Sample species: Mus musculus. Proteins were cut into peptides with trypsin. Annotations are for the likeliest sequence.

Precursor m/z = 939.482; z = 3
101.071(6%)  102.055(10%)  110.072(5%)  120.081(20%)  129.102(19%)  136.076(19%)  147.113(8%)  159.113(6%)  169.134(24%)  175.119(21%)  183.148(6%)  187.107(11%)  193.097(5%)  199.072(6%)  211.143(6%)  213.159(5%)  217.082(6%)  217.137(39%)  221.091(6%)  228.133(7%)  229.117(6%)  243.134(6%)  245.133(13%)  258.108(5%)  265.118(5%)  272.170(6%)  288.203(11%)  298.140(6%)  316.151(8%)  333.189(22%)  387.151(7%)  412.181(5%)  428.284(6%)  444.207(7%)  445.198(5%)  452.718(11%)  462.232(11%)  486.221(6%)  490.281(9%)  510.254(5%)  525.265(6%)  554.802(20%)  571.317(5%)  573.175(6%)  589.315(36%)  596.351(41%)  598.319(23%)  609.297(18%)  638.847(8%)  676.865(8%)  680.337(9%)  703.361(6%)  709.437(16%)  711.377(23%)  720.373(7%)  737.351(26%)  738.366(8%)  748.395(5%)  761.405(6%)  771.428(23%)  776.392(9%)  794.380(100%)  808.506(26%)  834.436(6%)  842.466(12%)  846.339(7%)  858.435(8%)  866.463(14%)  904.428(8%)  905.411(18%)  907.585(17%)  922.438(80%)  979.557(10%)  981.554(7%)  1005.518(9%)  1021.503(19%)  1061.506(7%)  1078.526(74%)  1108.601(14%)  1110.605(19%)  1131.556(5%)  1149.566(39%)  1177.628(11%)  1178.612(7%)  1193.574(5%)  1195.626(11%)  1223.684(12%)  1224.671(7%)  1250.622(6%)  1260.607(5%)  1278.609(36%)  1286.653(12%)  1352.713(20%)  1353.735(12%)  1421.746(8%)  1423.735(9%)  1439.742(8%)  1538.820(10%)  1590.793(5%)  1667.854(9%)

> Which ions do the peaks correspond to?
y1 (175.12) | y3 (333.19) | y4 (462.23) | y5 (609.30) | y6 (680.34) | y7 (737.35) | y8 (794.38) | y9 (922.44) | y10 (1021.50) | y11 (1078.53) | y12 (1149.57) | y13 (1278.61) | y24++ (1286.65) | b2 (245.13) | b8 (981.55) | b9 (1110.61) | b10 (1223.68) | b11 (1352.71) | b11++ (676.87) | b12 (1439.74) | b12++ (720.37) | b13 (1538.82) | b14 (1667.85) | b14++ (834.44) | y4-NH3 (445.20) | y9-H2O (904.43) | y9-NH3 (905.41) | y9-H2O++ (452.72) | y11-NH3 (1061.51) | y12-H2O (1131.56) | y13-H2O (1260.61) | b12-H2O (1421.75) | b12-H2O++ (711.38) | b13-NH3++ (761.41) | a2 (217.14) | internal SV-CO (159.11) | internal PL-CO (183.15) | internal SV (187.11) | internal ES-H2O (199.07) | internal PL (211.14) | internal ES (217.08) | internal VQ (228.13) | internal VE (229.12) | internal EL (243.13) | internal QE (258.11) | internal ESV-H2O (298.14) | internal ESV (316.15) | internal QEE (387.15) | imm Q (101.07) | imm E (102.06) | imm F (120.08)

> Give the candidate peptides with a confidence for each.
LMPLLRQEELESVEAGVQGGAFEGTR
Estimated probability: 0.99

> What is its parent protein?
EH domain-containing protein 2 (Ehd2, Q8BH64), residues 393 to 418.

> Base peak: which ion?
That peak, m/z 794.380, is y8: the last 8 residues (GGAFEGTR), charge 1+.

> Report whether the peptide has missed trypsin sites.
1: after R6.

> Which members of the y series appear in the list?
y1, y3, y4, y5, y6, y7, y8, y9, y10, y11, y12, y13 and y24.